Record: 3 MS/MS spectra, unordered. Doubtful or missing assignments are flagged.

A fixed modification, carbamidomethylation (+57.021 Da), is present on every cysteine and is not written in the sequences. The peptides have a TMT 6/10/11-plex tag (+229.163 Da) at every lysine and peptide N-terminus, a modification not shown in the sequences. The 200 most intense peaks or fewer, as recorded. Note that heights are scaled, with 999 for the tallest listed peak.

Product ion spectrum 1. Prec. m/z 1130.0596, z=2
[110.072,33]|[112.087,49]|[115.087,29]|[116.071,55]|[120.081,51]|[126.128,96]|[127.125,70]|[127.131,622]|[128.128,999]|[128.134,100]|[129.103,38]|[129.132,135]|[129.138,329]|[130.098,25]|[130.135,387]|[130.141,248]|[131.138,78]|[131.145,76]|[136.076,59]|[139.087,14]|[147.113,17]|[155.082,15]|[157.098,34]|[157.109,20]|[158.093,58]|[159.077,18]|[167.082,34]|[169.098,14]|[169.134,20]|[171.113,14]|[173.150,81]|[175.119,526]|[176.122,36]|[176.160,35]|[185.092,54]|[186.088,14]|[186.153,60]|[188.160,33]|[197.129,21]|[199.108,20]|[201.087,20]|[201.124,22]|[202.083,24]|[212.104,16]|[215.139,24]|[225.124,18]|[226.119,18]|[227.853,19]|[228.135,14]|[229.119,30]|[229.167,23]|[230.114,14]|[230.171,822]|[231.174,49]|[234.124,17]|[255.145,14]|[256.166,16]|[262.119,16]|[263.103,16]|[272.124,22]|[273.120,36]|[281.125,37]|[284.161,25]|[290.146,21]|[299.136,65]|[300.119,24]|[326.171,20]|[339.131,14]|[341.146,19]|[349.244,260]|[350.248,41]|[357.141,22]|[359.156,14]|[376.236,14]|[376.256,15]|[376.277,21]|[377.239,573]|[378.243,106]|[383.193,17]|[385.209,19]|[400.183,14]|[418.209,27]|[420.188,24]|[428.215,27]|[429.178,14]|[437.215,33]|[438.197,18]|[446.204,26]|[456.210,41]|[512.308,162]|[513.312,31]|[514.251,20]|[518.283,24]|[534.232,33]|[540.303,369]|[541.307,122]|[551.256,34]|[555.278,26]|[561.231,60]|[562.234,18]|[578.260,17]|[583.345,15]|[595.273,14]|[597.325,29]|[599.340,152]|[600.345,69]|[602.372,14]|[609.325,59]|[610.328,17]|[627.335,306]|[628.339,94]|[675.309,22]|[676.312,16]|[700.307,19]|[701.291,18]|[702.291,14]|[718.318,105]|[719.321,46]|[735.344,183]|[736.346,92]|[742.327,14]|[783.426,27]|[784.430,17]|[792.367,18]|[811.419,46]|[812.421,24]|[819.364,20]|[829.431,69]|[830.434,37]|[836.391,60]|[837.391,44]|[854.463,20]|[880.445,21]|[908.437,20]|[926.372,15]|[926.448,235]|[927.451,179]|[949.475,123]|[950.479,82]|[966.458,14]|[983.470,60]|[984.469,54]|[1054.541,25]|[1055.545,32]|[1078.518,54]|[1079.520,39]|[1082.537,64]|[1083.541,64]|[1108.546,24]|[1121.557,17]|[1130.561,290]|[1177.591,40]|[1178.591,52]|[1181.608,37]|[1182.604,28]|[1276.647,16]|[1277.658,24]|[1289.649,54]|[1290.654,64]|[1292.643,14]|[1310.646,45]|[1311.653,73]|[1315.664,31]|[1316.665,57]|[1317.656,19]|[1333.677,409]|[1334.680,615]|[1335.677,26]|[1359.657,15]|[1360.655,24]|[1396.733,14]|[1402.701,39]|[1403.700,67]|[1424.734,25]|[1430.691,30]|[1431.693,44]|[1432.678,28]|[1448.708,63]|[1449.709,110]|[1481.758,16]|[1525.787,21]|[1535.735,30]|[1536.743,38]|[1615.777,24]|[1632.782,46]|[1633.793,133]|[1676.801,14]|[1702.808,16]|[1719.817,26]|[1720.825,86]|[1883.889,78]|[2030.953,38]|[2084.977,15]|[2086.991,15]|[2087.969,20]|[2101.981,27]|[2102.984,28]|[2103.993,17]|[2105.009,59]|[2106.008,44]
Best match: FYSPSDGVVELTPSNFDR
Confidence in the match: firm
Calculated monoisotopic mass: 2258.1058 Da; Error: -0.5 ppm; Taxon: Drosophila melanogaster; Termini: one end was not made by the enzyme
Fragment ions: 175.119 = y1 | 290.146 = y2 | 437.215 = y3 | 551.256 = y4 | 735.344 = y6 | 836.391 = y7 | 949.475 = y8 | 1078.518 = y9 | 1177.591 = y10 | 1276.647 = y11 | 1333.677 = y12 | 1448.708 = y13 | 1535.735 = y14 | 1632.782 = y15 | 1719.817 = y16 | 377.239 = b1 | 540.303 = b2 | 627.335 = b3 | 811.419 = b5 | 926.448 = b6 | 983.470 = b7 | 1082.537 = b8 | 1181.608 = b9 | 1310.646 = b10 | 157.109 = y1-H2O | 158.093 = y1-NH3 | 273.120 = y2-NH3 | 420.188 = y3-NH3 | 534.232 = y4-NH3 | 718.318 = y6-NH3 | 819.364 = y7-NH3 | 1315.664 = y12-H2O | 1430.691 = y13-H2O | 1615.777 = y15-NH3 | 1702.808 = y16-NH3 | 609.325 = b3-H2O | 908.437 = b6-H2O | 1292.643 = b10-H2O | 349.244 = a1 | 512.308 = a2 | 599.340 = a3 | 783.426 = a5 | 1054.541 = a8 | 1121.557 = prec-NH3++ | 129.103 = int. GV-CO | 157.098 = int. GV | 167.082 = int. SP-H2O | 171.113 = int. TP-CO | 185.092 = int. SP | 197.129 = int. LT-H2O | 199.108 = int. TP | 201.124 = int. VE-CO | 202.083 = int. SN | 215.139 = int. LT | 229.119 = int. VE | 234.124 = int. NF-CO | 256.166 = int. GVV | 262.119 = int. NF | 263.103 = int. FD | 272.124 = int. SPS | 281.125 = int. PSN-H2O | 299.136 = int. PSN | 300.119 = int. PSD | 357.141 = int. PSDG | 359.156 = int. SDGV | 385.209 = int. GVVE | 400.183 = int. TPSN | 446.204 = int. PSNF | 456.210 = int. PSDGV | 555.278 = int. PSDGVV | 561.231 = int. PSNFD | 112.087 = immonium R-NH3 | 120.081 = immonium F | 136.076 = immonium Y | 230.171 = cleaved tag | 126.128 = tag reporter | 127.125 = tag reporter | 127.131 = tag reporter | 128.128 = tag reporter | 128.134 = tag reporter | 129.132 = tag reporter | 129.138 = tag reporter | 130.135 = tag reporter | 130.141 = tag reporter | 131.138 = tag reporter | 131.145 = tag reporter | 176.122 = y1 isotope | 231.174 = cleaved tag isotope | 350.248 = a1 isotope | 378.243 = b1 isotope | 513.312 = a2 isotope | 541.307 = b2 isotope | 562.234 = int. PSNFD isotope | 600.345 = a3 isotope | 610.328 = b3-H2O isotope | 628.339 = b3 isotope | 719.321 = y6-NH3 isotope | 736.346 = y6 isotope | 784.430 = a5 isotope | 812.421 = b5 isotope | 837.391 = y7 isotope | 927.451 = b6 isotope | 950.479 = y8 isotope | 984.469 = b7 isotope | 1055.545 = a8 isotope | 1079.520 = y9 isotope | 1083.541 = b8 isotope | 1178.591 = y10 isotope | 1182.604 = b9 isotope | 1277.658 = y11 isotope | 1334.680 = y12 isotope | 1335.677 = y12 2nd isotope | 1431.693 = y13-H2O isotope | 1449.709 = y13 isotope | 1536.743 = y14 isotope

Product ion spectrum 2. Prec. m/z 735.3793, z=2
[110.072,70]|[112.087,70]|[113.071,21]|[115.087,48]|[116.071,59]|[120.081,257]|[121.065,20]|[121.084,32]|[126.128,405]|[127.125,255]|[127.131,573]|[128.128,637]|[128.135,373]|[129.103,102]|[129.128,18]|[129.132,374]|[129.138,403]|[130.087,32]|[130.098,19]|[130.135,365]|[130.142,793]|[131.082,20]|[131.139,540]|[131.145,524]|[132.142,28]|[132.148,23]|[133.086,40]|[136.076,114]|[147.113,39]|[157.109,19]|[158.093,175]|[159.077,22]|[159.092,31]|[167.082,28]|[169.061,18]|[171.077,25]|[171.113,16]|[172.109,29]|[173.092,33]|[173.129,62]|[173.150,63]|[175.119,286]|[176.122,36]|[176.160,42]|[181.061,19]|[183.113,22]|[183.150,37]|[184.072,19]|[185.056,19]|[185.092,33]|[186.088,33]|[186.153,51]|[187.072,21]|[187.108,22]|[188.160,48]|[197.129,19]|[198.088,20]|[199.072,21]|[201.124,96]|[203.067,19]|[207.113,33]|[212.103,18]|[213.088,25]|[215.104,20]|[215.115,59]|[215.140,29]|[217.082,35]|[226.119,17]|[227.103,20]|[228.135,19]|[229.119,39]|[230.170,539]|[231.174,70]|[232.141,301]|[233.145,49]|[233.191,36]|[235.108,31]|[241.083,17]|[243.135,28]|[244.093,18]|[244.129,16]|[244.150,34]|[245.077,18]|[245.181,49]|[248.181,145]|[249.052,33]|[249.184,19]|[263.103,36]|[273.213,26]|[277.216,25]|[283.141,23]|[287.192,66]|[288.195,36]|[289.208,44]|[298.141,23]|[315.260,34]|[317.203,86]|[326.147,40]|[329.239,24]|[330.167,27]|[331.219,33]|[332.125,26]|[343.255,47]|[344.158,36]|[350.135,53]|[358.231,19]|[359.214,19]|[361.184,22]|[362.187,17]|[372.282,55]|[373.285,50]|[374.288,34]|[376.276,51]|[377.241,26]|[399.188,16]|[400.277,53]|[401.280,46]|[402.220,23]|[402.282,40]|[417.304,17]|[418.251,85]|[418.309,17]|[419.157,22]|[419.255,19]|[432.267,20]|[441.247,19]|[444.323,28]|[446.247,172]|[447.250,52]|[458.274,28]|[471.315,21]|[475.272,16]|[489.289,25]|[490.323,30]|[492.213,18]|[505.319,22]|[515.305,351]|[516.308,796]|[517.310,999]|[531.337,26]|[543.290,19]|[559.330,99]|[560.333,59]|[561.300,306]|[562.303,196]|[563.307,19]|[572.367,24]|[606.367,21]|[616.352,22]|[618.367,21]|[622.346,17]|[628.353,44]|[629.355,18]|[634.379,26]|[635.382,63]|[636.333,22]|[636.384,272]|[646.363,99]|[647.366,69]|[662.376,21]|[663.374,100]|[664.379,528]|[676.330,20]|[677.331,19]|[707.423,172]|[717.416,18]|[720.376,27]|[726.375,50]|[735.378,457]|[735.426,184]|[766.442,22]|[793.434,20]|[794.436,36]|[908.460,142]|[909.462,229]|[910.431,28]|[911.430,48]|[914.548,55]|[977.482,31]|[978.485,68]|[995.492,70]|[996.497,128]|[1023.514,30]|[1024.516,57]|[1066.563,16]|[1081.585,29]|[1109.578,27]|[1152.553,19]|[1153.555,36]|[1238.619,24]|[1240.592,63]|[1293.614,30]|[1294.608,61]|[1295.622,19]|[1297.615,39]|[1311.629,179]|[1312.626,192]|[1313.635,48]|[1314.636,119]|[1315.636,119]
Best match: SELSFDSIEGR with an M+1 precursor
Confidence in the match: firm
Calculated monoisotopic mass: 1467.7408 Da
Fragment ions: 175.119 = y1 | 232.141 = y2 | 361.184 = y3 | 561.300 = y5 | 676.330 = y6 | 910.431 = y8 | 1023.514 = y9 | 1152.553 = y10 | 317.203 = b1 | 446.247 = b2 | 559.330 = b3 | 646.363 = b4 | 793.434 = b5 | 908.460 = b6 | 995.492 = b7 | 157.109 = y1-H2O | 158.093 = y1-NH3 | 215.115 = y2-NH3 | 344.158 = y3-NH3 | 543.290 = y5-H2O | 628.353 = b4-H2O | 977.482 = b7-H2O | 289.208 = a1 | 418.251 = a2 | 531.337 = a3 | 618.367 = a4 | 330.167 = int. ELS | 332.125 = int. SFD-H2O | 350.135 = int. SFD | 112.087 = immonium R-NH3 | 120.081 = immonium F | 230.170 = cleaved tag | 126.128 = tag reporter | 127.125 = tag reporter | 127.131 = tag reporter | 128.128 = tag reporter | 128.135 = tag reporter | 129.128 = tag reporter | 129.132 = tag reporter | 129.138 = tag reporter | 130.135 = tag reporter | 130.142 = tag reporter | 131.139 = tag reporter | 131.145 = tag reporter | 121.084 = immonium F isotope | 132.142 = tag reporter isotope | 132.148 = tag reporter isotope | 176.122 = y1 isotope | 231.174 = cleaved tag isotope | 233.145 = y2 isotope | 419.255 = a2 isotope | 447.250 = b2 isotope | 560.333 = b3 isotope | 562.303 = y5 isotope | 563.307 = y5 2nd isotope | 629.355 = b4-H2O isotope | 647.366 = b4 isotope | 677.331 = y6 isotope | 794.436 = b5 isotope | 909.462 = b6 isotope | 911.430 = y8 isotope | 978.485 = b7-H2O isotope | 996.497 = b7 isotope | 1024.516 = y9 isotope | 1153.555 = y10 isotope

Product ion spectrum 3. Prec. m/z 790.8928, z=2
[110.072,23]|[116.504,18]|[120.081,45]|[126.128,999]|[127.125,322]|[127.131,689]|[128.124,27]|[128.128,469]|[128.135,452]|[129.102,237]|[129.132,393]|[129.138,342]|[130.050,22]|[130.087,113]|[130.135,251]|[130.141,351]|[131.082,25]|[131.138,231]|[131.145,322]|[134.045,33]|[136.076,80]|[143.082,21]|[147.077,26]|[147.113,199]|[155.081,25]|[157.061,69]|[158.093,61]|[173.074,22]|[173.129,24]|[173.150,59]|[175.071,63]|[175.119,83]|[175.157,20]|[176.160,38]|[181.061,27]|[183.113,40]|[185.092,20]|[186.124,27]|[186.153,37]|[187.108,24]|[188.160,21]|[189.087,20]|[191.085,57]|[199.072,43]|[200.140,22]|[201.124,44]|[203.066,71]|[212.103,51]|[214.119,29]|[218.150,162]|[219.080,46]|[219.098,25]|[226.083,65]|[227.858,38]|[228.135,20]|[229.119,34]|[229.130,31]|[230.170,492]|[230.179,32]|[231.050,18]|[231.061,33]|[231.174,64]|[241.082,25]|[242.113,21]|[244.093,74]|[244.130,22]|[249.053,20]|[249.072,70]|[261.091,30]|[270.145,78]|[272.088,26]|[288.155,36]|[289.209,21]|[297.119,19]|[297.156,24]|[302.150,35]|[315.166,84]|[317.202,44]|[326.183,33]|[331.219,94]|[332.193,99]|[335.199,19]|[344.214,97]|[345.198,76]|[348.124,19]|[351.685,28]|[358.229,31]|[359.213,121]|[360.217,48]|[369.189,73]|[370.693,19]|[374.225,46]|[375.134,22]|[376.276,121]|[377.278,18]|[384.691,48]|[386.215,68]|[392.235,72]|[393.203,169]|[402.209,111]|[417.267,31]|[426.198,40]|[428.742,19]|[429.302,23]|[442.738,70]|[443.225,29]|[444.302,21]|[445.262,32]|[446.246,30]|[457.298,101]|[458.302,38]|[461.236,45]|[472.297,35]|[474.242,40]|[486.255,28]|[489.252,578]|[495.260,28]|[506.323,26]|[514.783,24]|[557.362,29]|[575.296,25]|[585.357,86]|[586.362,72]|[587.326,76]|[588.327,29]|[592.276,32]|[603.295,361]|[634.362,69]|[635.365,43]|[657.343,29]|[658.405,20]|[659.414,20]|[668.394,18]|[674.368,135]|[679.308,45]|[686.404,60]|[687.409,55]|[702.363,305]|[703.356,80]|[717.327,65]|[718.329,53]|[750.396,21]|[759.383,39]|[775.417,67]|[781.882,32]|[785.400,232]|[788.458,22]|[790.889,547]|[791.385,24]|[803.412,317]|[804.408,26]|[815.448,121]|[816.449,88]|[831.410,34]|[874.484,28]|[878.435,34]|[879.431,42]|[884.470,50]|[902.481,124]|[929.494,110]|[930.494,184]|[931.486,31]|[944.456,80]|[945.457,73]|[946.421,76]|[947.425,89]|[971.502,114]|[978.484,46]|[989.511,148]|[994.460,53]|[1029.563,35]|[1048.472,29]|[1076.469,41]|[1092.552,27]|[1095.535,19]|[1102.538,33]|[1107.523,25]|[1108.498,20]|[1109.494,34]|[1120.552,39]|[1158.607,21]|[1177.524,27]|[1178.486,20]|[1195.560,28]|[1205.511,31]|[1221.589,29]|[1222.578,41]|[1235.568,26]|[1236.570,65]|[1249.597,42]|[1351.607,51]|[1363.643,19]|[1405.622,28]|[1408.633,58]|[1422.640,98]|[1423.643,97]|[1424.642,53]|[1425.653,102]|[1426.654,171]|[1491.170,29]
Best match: EIDDEDEEK with an M+1 precursor
Confidence in the match: fair
Fragment ions: 376.276 = y1 | 634.362 = y3 | 878.435 = y5 | 359.213 = b1 | 472.297 = b2 | 587.326 = b3 | 946.421 = b6 | 331.219 = a1 | 444.302 = a2 | 781.882 = prec-NH3++ | 230.170 = cleaved tag | 126.128 = tag reporter | 127.125 = tag reporter | 127.131 = tag reporter | 128.124 = tag reporter | 128.128 = tag reporter | 128.135 = tag reporter | 129.132 = tag reporter | 129.138 = tag reporter | 130.135 = tag reporter | 130.141 = tag reporter | 131.138 = tag reporter | 131.145 = tag reporter | 360.217 = b1 isotope | 377.278 = y1 isotope | 588.327 = b3 isotope | 635.365 = y3 isotope | 879.431 = y5 isotope | 947.425 = b6 isotope

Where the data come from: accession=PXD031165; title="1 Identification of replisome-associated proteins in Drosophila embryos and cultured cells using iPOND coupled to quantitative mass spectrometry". Material from Drosophila melanogaster was analysed. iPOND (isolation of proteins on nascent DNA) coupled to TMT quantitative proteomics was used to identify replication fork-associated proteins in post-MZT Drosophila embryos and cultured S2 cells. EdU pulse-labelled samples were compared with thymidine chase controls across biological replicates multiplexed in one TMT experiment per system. Conditions of this sample: extract: iPOND streptavidin pull-down of EdU-labelled nascent chromatin; multiplexed conditions: EdU pulse and thymidine chase replicates. Digested with trypsin. The experiment used HCD for fragmentation.